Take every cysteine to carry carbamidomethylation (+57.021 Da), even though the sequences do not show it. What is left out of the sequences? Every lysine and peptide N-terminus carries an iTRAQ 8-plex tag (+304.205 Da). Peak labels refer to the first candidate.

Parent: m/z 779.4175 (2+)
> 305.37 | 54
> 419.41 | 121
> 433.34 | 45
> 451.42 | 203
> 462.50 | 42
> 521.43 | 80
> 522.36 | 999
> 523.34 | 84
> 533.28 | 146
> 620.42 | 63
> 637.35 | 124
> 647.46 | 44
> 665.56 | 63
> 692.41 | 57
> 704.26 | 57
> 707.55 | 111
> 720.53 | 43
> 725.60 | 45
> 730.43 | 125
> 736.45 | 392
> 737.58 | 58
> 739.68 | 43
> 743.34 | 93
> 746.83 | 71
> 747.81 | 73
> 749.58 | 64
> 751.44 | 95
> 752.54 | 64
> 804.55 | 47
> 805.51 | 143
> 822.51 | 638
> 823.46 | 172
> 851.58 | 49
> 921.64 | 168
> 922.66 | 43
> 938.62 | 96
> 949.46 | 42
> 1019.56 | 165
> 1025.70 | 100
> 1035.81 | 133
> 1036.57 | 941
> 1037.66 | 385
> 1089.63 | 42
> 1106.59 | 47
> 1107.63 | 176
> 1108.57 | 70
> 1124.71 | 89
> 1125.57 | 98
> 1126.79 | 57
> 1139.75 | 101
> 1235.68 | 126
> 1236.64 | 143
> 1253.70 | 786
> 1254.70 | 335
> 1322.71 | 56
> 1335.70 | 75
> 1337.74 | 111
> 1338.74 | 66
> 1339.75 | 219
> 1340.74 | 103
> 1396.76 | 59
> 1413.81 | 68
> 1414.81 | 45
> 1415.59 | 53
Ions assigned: 451.42 = y1 +K, 522.36 = y2 +A, 637.35 = y3 +D, 736.45 = y4 +V, 851.58 = y5 +D, 938.62 = y6 +S, 1025.70 = y7 +S, 1139.75 = y8 +N, 419.41 = b1 +N, 533.28 = b2 +N, 707.55 = b4 +SS, 822.51 = b5 +D, 921.64 = b6 +V, 1036.57 = b7 +D, 1107.63 = b8 +A, 433.34 = y1-H2O, 804.55 = b5-H2O, 805.51 = b5-NH3, 1019.56 = b7-NH3, 1089.63 = b8-H2O, 523.34 = y2 M+1, 737.58 = y4 M+1, 823.46 = b5 M+1, 922.66 = b6 M+1, 1037.66 = b7 M+1, 1108.57 = b8 M+1
Interpretation: NNSSDVDAK (near certain, 99%)
Theoretical neutral mass: 1556.8256 Da; Matched intensity: 59%; Protein match: Cap binding complex dependent translation initiation factor (Ctif, D3ZD47); Neutral mass: 1556.820 Da

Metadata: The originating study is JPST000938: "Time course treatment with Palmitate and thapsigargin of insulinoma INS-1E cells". Biological source: Rattus rattus. Sample conditions: material: INS-1E insulinoma cells; strain: INS-1E. Digestion protease: trypsin. Spectra from LTQ Orbitrap Velos, fragmentation method CID. Fragment masses are of low resolution, good to about 0.5 m/z.